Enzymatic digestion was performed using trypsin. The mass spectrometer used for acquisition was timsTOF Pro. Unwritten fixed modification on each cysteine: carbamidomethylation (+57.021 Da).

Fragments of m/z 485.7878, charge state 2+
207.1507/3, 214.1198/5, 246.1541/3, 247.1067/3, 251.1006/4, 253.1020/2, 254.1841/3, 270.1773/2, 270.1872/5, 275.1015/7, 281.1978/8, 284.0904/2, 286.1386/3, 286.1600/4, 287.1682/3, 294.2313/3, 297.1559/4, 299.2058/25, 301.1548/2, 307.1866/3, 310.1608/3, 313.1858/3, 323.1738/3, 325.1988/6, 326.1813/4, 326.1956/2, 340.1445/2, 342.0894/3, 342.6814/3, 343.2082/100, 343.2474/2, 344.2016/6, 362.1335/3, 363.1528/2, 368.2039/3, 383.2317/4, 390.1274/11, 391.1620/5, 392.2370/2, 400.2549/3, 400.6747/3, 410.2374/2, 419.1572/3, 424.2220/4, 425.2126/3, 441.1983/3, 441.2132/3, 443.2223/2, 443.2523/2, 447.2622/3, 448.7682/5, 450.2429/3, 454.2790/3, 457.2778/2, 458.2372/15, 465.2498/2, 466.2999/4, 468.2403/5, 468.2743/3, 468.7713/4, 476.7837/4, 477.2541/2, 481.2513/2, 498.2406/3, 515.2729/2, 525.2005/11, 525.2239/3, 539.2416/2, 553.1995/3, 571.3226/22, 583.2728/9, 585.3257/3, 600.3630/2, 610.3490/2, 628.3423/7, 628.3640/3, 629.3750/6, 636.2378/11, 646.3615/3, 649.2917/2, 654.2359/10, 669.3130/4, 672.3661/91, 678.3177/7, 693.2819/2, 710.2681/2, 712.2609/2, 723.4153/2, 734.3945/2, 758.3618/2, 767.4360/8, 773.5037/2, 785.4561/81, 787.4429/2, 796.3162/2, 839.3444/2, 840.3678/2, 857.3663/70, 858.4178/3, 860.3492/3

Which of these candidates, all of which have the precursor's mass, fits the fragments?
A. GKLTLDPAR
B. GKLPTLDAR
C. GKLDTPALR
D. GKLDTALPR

A, which is GKLTLDPAR. Counting the matched b and y ions gives 11 for A, 5 for B, 5 for C and 5 for D.

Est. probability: 0.99
Labelled peaks:
246.1541  y2
281.1978  b3-H2O
286.1600  y5(2+)
299.2058  b3
325.1988  y3-H2O
326.1813  y3-NH3
343.2082  y3
383.2317  b4-NH3
400.2549  b4
441.2132  y4-NH3
443.2523  int(LTLD)
448.7682  y8-NH3(2+)
457.2778  y8(2+)
458.2372  y4
476.7837  precursor-H2O(2+)
571.3226  y5
610.3490  b6-H2O
628.3640  b6
672.3661  y6
767.4360  y7-H2O
785.4561  y7